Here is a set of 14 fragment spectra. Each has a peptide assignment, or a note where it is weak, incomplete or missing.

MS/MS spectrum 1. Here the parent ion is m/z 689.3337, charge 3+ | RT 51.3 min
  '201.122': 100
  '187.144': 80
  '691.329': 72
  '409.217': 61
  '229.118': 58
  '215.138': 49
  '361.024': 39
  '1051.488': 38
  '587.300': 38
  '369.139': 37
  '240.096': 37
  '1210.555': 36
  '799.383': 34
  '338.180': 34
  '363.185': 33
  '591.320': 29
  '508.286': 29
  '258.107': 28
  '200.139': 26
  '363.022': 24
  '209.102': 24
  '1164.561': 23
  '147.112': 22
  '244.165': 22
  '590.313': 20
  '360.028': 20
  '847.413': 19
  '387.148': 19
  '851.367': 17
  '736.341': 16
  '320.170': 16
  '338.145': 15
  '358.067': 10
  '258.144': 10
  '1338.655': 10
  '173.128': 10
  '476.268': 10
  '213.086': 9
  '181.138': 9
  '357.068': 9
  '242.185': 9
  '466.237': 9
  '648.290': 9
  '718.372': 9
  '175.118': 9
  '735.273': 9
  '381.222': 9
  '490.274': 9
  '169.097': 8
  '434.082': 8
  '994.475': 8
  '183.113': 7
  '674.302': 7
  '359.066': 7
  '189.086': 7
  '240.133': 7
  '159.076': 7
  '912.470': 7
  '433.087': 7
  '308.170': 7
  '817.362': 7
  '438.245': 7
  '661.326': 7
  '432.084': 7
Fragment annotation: 147.112 is y1; 363.185 is y3; 476.268 is y4; 590.313 is y5; 718.372 is y6; 847.413 is y7; 994.475 is y8; 1210.555 is y10; 1338.655 is y11; 229.118 is b2; 258.144 is y2-H2O; 201.122 is a2; 369.139 is int(Q(deam)EQ-H2O); 387.148 is int(Q(deam)EQ)
Candidate: VQ(deam)EQELKSEFEQNLSEK
Probability: 99%
Mods: deamidation on Q2 | Error: -2.8 ppm | Protein: MICOS complex subunit MIC60 (IMMT, Q16891) | Residues the ladder does not order: V1-Q2, E3-L6, S8-E9, S15-E16

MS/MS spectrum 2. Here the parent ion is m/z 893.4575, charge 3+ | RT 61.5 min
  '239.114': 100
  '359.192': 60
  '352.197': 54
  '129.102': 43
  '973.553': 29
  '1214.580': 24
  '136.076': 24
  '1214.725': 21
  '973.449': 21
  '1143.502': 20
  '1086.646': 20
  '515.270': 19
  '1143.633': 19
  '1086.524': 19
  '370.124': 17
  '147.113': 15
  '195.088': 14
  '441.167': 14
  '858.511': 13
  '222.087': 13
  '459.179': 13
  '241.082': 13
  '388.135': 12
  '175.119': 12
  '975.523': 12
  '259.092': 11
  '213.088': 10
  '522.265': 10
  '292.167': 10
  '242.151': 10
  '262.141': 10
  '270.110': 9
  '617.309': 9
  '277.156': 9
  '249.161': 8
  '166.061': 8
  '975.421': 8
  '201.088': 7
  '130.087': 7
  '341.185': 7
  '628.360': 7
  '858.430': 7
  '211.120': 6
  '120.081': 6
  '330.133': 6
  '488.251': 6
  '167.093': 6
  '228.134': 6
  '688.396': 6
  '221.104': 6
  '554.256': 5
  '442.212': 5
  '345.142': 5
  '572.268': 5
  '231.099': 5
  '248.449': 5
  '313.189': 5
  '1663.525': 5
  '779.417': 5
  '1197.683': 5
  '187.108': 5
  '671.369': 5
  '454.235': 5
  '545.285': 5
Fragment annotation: 147.113 is y1; 262.141 is y2; 359.192 is y3; 522.265 is y4; 488.251 is y9^2; 239.114 is b2; 352.197 is b3; 515.270 is b4; 129.102 is y1-H2O; 130.087 is y1-NH3; 341.185 is y3-H2O; 221.104 is b2-H2O; 211.120 is a2; 270.110 is int(PGD); 345.142 is int(QTD); 136.076 is Y immonium
Candidate: THIYIQTDITGYKPAPGDLAYPDK via the M+1 peak
Probability: 90%
Mods: none | Protein: Conserved oligomeric Golgi complex subunit 3 (COG3, Q96JB2) | Residues the ladder does not order: T1-H2, I5-A15, P16-A20

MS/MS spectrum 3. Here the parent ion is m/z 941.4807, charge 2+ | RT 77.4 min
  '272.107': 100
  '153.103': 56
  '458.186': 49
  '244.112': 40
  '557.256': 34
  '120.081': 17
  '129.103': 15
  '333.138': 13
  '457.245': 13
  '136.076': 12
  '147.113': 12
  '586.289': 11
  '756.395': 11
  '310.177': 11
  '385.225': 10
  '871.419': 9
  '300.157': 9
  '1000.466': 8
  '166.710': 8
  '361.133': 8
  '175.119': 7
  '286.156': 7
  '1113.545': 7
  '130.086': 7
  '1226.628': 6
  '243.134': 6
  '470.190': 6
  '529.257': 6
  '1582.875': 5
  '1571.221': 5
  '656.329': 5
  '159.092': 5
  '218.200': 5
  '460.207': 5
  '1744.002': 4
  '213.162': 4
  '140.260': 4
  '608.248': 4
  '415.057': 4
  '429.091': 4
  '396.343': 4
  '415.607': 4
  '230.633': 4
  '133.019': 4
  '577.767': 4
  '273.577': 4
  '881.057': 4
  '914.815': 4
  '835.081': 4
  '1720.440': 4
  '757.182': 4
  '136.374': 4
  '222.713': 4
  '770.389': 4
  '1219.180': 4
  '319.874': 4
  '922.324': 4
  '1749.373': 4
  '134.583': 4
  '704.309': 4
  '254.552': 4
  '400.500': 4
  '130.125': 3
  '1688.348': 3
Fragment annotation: 147.113 is y1; 310.177 is y2; 457.245 is y3; 586.289 is y4; 756.395 is y6; 871.419 is y7; 1000.466 is y8; 1113.545 is y9; 1226.628 is y10; 272.107 is b2; 458.186 is b3; 557.256 is b4; 656.329 is b5; 129.103 is y1-H2O; 130.086 is y1-NH3; 244.112 is a2; 529.257 is a4; 213.162 is int(VL); 243.134 is int(LE); 286.156 is int(WV); 300.157 is int(GIE); 385.225 is int(WVV); 120.081 is F immonium; 136.076 is Y immonium; 159.092 is W immonium
Candidate: (carb)-PMWVVLLEDGIEFYK
Probability: 99%
Mods: carbamylation on the N-terminus | Error: +4.6 ppm | Protein: Pleckstrin (PLEK, P08567) | Residues the ladder does not order: P1-M2, G10-I11

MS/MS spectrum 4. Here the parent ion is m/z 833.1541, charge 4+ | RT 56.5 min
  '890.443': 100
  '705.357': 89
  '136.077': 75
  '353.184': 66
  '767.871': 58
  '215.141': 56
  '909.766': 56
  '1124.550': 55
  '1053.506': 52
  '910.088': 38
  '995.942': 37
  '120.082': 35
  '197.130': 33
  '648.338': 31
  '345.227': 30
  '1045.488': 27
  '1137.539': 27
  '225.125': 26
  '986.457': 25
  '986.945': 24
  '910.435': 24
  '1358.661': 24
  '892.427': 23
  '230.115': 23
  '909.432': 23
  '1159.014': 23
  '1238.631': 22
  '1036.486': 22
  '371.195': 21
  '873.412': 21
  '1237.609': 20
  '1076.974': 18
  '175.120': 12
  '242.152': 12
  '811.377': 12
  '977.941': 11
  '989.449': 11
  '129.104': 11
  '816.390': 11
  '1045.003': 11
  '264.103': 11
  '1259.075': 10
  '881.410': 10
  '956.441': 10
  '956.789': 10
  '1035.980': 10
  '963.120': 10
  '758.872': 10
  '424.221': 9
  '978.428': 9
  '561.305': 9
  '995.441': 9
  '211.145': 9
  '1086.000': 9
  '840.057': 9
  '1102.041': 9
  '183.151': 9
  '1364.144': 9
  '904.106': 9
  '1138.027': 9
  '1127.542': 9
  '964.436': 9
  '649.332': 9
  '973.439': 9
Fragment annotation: 175.120 is y1; 345.227 is y3; 561.305 is y5; 648.338 is y6; 705.357 is y7; 353.184 is y7^2; 890.443 is y9; 1053.506 is y10; 1124.550 is y11; 1237.609 is y12; 816.390 is y8-NH3; 873.412 is y9-NH3; 1036.486 is y10-NH3; 183.151 is int(PL-CO); 211.145 is int(PL); 230.115 is int(TQ); 242.152 is int(LQ); 120.082 is F immonium; 136.077 is Y immonium
Candidate: (ac)-ELQAGTPLSLFGDTYETQVIAYGQGSSEGLR
Probability: 90%
Mods: acetylation on the N-terminus | Error: -6.8 ppm | Protein: 3-hydroxyanthranilate 3,4-dioxygenase (HAAO, P46952) | Residues the ladder does not order: E1-V19, G23-Q24, S27-E28, G29-L30

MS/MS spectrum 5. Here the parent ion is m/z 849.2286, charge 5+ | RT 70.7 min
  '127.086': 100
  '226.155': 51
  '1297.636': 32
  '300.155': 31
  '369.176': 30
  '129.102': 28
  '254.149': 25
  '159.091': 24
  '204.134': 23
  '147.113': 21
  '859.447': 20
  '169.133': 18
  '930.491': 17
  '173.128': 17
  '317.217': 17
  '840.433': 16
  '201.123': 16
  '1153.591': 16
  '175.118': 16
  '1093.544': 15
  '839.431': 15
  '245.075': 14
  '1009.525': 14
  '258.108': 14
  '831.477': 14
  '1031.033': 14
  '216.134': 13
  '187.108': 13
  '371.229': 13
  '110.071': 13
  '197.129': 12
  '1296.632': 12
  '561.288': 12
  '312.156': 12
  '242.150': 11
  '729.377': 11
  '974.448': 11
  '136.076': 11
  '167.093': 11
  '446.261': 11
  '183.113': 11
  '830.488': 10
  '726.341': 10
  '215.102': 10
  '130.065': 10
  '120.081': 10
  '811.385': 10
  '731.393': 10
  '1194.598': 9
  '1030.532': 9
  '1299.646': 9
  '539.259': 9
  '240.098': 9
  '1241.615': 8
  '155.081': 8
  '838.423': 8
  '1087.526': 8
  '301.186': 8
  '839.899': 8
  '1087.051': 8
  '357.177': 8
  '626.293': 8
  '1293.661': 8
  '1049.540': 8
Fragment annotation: 147.113 is y1; 204.134 is y2; 317.217 is y3; 446.261 is y4; 561.288 is y5; 731.393 is y7; 859.447 is y9; 930.491 is y10; 1093.544 is y11; 1194.598 is y12; 1293.661 is y13; 129.102 is y1-H2O; 187.108 is y2-NH3; 242.150 is int(AAV); 300.155 is int(ELG); 312.156 is int(PVD); 357.177 is int(QEV); 110.071 is H immonium; 136.076 is Y immonium; 159.091 is W immonium
Candidate: MPVDLSKWSGPLSLQEVDEQPQHPLHVTYAGAAVDELGK
Probability: 90%
Mods: none | Error: -0.9 ppm | Protein: Phosphatidylethanolamine-binding protein 1 (PEBP1, P30086) | Residues the ladder does not order: M1-H26, G31-A32, A33-V34

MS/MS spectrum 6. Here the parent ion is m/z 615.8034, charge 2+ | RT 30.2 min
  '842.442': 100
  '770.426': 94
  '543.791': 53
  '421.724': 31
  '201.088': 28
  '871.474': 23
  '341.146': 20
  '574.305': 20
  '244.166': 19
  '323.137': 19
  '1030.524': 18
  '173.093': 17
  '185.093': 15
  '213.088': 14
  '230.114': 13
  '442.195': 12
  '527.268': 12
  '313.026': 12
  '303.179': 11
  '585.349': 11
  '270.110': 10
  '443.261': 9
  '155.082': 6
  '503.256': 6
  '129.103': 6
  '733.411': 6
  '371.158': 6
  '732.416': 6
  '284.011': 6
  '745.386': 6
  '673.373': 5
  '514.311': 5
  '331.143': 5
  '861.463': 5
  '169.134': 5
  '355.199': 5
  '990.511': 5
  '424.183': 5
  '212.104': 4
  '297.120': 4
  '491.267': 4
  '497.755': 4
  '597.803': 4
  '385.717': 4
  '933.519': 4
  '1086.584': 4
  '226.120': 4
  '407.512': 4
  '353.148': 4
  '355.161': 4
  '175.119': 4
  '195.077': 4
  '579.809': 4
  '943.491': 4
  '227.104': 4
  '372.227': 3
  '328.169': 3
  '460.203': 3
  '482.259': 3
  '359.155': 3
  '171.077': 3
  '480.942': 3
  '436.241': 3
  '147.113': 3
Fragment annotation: 147.113 is y1; 244.166 is y2; 372.227 is y3; 443.261 is y4; 574.305 is y5; 673.373 is y6; 770.426 is y7; 385.717 is y7^2; 871.474 is y8; 436.241 is y8^2; 359.155 is b3; 460.203 is b4; 129.103 is y1-H2O; 355.199 is y3-NH3; 491.267 is y9-H2O^2; 213.088 is b2-H2O; 341.146 is b3-H2O; 442.195 is b4-H2O; 328.169 is int(PVM); 331.143 is int(MAQ); 527.268 is int(PVMAQ)
Candidate: ETQTPVMAQPK via the M+1 peak
Probability: 90%
Mods: none | Protein: Cytoplasmic dynein 1 intermediate chain 2 (DYNC1I2, Q13409) | Residues the ladder does not order: E1-Q3

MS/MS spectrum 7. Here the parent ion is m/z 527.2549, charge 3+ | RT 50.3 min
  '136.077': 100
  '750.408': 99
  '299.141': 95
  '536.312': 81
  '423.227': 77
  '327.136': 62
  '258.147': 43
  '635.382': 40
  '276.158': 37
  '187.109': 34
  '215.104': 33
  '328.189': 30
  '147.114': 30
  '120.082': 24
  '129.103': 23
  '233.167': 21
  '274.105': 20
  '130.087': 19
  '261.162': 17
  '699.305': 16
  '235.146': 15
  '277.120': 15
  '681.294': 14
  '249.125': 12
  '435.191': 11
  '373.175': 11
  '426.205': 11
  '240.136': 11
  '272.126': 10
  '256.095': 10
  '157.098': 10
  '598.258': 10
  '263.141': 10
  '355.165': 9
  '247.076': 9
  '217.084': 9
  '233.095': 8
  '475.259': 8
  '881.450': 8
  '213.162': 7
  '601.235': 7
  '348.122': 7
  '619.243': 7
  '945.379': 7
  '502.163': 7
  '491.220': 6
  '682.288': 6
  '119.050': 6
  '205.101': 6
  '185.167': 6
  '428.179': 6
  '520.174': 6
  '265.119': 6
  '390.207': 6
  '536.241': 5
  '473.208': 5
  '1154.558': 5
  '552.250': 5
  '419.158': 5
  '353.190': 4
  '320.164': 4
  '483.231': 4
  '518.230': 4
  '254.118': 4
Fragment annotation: 147.114 is y1; 276.158 is y2; 423.227 is y3; 536.312 is y4; 635.382 is y5; 750.408 is y6; 881.450 is y7; 1154.558 is y10; 327.136 is b2; 426.205 is b3; 483.231 is b4; 598.258 is b5; 699.305 is b6; 945.379 is b8; 129.103 is y1-H2O; 130.087 is y1-NH3; 258.147 is y2-H2O; 681.294 is b6-H2O; 299.141 is a2; 157.098 is int(VG); 185.167 is int(VL-CO); 187.109 is int(DV-CO); 205.101 is int(TM-CO); 213.162 is int(VL); 215.104 is int(DV); 217.084 is int(DT); 233.095 is int(TM); 233.167 is int(LF-CO); 235.146 is int(YV-CO); 247.076 is int(MD); 249.125 is int(FE-CO); 256.095 is int(GDT-H2O); 261.162 is int(LF); 263.141 is int(YV); 272.126 is int(VGD); 274.105 is int(GDT); 277.120 is int(FE); 320.164 is int(YVG); 328.189 is int(DVL); 348.122 is int(DTM); 373.175 is int(VGDT); 390.207 is int(LFE); 435.191 is int(YVGD); 475.259 is int(DVLF); 120.082 is F immonium; 136.077 is Y immonium
Candidate: YYVGDTMDVLFEK
Probability: 99%
Mods: none | Error: +9.7 ppm | Protein: 3-hydroxyanthranilate 3,4-dioxygenase (HAAO, P46952) | Residues the ladder does not order: none

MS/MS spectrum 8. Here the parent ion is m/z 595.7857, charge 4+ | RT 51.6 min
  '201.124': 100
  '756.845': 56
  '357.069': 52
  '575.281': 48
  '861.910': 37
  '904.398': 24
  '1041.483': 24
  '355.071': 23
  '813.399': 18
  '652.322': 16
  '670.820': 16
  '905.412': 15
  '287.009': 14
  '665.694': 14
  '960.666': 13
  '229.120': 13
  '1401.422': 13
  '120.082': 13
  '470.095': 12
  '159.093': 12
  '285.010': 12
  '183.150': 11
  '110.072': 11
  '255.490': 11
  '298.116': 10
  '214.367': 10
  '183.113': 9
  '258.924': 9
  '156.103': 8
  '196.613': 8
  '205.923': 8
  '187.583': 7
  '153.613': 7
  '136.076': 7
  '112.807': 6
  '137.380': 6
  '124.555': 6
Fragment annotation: 652.322 is y5; 904.398 is y7; 1041.483 is y8; 670.820 is y10^2; 756.845 is y12^2; 813.399 is y13^2; 861.910 is y14^2; 229.120 is b2; 201.124 is a2; 110.072 is H immonium; 120.082 is F immonium; 159.093 is W immonium
Candidate: DLQAETPLGDLWHHDFWGSR
Probability: 90%
Mods: none | Error: +4.4 ppm | Protein: Protein O-mannosyl-transferase TMTC4 (TMTC4, Q5T4D3) | Residues the ladder does not order: D1-L2, Q3-T6, G9-D10, L11-W12, H14-D15, F16-R20

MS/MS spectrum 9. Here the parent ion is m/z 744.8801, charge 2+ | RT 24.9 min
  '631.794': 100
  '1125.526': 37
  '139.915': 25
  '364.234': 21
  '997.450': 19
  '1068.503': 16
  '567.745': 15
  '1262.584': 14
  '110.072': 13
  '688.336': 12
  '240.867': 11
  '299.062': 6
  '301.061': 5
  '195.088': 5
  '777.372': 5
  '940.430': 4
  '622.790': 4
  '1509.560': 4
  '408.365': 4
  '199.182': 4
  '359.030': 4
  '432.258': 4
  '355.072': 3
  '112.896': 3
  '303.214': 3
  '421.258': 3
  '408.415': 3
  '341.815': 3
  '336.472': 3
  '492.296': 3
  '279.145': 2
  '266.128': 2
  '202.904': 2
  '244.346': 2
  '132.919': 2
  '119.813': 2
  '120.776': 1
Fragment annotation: 303.214 is y2; 432.258 is y3; 777.372 is y6; 940.430 is y7; 997.450 is y8; 1068.503 is y9; 1125.526 is y10; 1262.584 is y11; 631.794 is y11^2; 688.336 is y12^2; 364.234 is b3; 421.258 is b4; 492.296 is b5; 622.790 is y11-H2O^2; 199.182 is a2; 195.088 is int(HG); 266.128 is int(HGA); 110.072 is H immonium
Candidate: IIHGAGYSEEERK
Probability: 99%
Mods: none | Error: +5.9 ppm | Protein: Guanine nucleotide-binding protein subunit alpha-15 (GNA15, P30679) | Residues the ladder does not order: S8-E10, R12-K13

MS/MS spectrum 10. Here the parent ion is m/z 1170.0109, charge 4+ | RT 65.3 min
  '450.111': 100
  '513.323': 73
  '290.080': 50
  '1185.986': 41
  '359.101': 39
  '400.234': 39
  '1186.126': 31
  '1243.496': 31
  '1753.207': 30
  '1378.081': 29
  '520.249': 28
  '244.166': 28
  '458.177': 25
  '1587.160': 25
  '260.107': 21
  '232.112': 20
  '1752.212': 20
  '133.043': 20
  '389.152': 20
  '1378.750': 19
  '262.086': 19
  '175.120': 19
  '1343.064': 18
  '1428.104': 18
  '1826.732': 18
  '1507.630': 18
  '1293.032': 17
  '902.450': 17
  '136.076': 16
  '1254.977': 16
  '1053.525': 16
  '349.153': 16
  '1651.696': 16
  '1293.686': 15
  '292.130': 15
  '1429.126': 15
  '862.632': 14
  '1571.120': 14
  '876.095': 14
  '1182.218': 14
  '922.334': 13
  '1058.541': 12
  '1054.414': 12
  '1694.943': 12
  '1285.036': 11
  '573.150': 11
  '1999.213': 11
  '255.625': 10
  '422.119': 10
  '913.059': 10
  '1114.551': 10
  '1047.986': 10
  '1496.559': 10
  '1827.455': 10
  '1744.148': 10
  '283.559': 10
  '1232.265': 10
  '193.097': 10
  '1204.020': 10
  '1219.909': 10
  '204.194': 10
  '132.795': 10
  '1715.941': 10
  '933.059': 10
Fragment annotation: 175.120 is y1; 400.234 is y3; 513.323 is y4; 520.249 is y8^2; 290.080 is b2; 450.111 is b3; 133.043 is a1; 262.086 is a2; 422.119 is a3; 349.153 is int(GYQ); 389.152 is int(EC(cam)V); 136.076 is Y immonium
Candidate: C(cam)EC(cam)VEGYQFSDEGTC(cam)VAVVDQRPINYC(cam)ETGLHNC(cam)DIPQR via the M+1 peak
Probability: 60%

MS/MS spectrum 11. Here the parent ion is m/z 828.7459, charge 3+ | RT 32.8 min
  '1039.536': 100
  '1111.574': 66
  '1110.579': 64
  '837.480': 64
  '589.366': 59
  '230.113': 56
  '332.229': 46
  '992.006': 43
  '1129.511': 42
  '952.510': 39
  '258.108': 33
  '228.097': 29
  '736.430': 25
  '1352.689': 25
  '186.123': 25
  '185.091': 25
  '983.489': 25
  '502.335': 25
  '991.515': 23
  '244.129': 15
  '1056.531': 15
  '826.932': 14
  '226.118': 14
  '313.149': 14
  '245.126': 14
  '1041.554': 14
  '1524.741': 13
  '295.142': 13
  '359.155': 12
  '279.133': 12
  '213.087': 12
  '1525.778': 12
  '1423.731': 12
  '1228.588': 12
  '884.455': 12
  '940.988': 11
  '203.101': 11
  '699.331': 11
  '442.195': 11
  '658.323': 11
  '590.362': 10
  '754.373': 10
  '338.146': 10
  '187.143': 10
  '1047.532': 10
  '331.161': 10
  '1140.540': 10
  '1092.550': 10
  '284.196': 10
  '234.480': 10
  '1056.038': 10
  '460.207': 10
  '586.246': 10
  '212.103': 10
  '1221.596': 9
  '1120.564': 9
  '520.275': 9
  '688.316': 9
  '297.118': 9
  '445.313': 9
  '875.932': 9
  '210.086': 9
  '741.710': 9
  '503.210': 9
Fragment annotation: 332.229 is y3; 445.313 is y4; 502.335 is y5; 589.366 is y6; 736.430 is y7; 837.480 is y8; 952.510 is y9; 1039.536 is y10; 520.275 is y10^2; 1110.579 is y11; 1352.689 is y13; 1423.731 is y14; 826.932 is y16^2; 884.455 is y17^2; 940.988 is y18^2; 991.515 is y19^2; 1056.038 is y20^2; 503.210 is b4; 1221.596 is y12-NH3; 754.373 is y15-NH3^2; 875.932 is y17-NH3^2; 1047.532 is y20-NH3^2; 228.097 is b2-H2O; 586.246 is b5-H2O; 699.331 is b6-H2O; 1228.588 is b11-H2O; 186.123 is int(GK); 212.103 is int(TQ-H2O); 230.113 is int(TQ); 244.129 is int(DK); 258.108 is int(QE); 359.155 is int(TQE); 460.207 is int(TQET); 1056.531 is y20^2 13C; 1111.574 is y11 13C
Candidate: (carb)-TTQETIDKTANQASDTFSGIGKK
Probability: 99%
Mods: carbamylation on the N-terminus | Error: +0.8 ppm | Protein: Adipogenesis regulatory factor (ADIRF, Q15847) | Residues the ladder does not order: T1-Q3, K8-T9, N11-Q12, G21-K23

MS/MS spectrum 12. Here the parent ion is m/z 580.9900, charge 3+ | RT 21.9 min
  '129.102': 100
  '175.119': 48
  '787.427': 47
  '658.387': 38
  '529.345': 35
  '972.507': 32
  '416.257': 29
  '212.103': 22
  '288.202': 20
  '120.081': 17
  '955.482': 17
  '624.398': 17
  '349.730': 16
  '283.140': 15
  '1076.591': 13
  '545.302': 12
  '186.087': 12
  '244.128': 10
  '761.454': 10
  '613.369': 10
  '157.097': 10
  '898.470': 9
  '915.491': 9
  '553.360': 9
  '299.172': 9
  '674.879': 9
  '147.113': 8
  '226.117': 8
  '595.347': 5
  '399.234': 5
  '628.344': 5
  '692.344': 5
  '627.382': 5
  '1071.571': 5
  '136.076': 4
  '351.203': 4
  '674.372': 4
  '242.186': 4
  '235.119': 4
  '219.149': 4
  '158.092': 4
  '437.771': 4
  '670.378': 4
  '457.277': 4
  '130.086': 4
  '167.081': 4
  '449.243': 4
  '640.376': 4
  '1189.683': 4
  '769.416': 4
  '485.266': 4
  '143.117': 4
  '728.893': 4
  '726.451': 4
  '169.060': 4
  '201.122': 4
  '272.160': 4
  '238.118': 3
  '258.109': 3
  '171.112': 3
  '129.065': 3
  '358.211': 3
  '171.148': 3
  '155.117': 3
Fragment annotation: 175.119 is y1; 288.202 is y2; 416.257 is y3; 529.345 is y4; 658.387 is y5; 787.427 is y6; 915.491 is y7; 972.507 is y8; 1071.571 is y9; 728.893 is y13^2; 157.097 is b1; 670.378 is b6; 158.092 is y1-NH3; 399.234 is y3-NH3; 640.376 is y5-H2O; 769.416 is y6-H2O; 898.470 is y7-NH3; 449.243 is y7-H2O^2; 955.482 is y8-NH3; 129.102 is a1; 143.117 is int(AV-CO); 171.112 is int(AV); 186.087 is int(GQ); 244.128 is int(KD); 258.109 is int(QE); 299.172 is int(AAVG)
Candidate: (carb)-LKDKAAVGQEEIQLR
Probability: 99%
Mods: carbamylation on the N-terminus | Error: -2.8 ppm | Protein: Spectrin alpha chain, erythrocytic 1 (SPTA1, P02549) | Residues the ladder does not order: D3-A6

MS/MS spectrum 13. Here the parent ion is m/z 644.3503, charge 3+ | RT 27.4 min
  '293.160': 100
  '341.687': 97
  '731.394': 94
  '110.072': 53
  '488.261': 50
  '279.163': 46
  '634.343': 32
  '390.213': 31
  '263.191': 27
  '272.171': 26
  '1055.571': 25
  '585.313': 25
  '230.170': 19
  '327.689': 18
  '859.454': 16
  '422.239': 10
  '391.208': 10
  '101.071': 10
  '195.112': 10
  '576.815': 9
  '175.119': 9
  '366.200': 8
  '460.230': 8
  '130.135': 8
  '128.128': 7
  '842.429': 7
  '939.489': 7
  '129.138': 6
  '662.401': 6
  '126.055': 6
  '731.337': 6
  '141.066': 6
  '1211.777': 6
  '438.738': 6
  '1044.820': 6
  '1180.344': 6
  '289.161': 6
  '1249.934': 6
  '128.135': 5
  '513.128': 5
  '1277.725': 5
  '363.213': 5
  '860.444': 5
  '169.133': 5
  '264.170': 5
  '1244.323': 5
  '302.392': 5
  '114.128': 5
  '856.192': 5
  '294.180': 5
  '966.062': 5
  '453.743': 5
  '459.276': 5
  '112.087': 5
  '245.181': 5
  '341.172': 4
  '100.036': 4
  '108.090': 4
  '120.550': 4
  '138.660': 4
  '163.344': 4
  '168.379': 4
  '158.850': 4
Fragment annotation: 175.119 is y1; 272.171 is y2; 634.343 is y5; 731.394 is y6; 366.200 is y6^2; 859.454 is y7; 1055.571 is y9; 576.815 is y10^2; 141.066 is b1; 391.208 is b3; 488.261 is b4; 585.313 is b5; 293.160 is b5^2; 341.687 is b6^2; 390.213 is b7^2; 438.738 is b8^2; 842.429 is y7-NH3; 363.213 is a3; 195.112 is int(PP); 294.180 is int(PPV); 422.239 is int(PPVQ); 460.230 is int(PPQH); 101.071 is Q immonium; 110.072 is H immonium; 112.087 is R-NH3 immonium
Candidate: (carb)-PLHPPPPPPVQPPQHPR
Probability: 99%
Mods: carbamylation on the N-terminus | Error: -1.8 ppm | Protein: Apoptotic chromatin condensation inducer in the nucleus (ACIN1, Q9UKV3) | Residues the ladder does not order: L2-H3, P9-V10, P13-H15

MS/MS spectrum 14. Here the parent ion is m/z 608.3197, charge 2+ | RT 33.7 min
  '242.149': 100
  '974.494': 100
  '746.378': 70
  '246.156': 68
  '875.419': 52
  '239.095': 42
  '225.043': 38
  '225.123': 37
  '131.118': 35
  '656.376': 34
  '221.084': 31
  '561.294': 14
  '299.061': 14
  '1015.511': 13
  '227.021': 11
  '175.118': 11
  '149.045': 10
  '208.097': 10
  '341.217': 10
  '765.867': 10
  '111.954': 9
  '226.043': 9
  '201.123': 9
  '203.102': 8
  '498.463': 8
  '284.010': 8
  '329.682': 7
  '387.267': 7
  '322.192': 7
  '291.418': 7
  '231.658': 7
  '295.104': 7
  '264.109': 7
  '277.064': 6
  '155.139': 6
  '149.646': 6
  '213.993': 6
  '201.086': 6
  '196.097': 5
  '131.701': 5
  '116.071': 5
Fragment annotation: 175.118 is y1; 246.156 is y2; 561.294 is y5; 746.378 is y7; 875.419 is y8; 974.494 is y9; 242.149 is b2; 341.217 is b3; 225.123 is b2-NH3; 201.123 is int(SI)
Candidate: LQVQ(deam)GQSIDAR
Probability: 99%
Mods: deamidation on Q4 | Error: -0.5 ppm | Protein: Brain mitochondrial carrier protein 1 (SLC25A14, O95258) | Residues the ladder does not order: L1-Q2, G5-Q6, S7-D9

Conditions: The sample was sourced from Homo sapiens. Proteolysis was carried out with trypsin. Fragmented using HCD.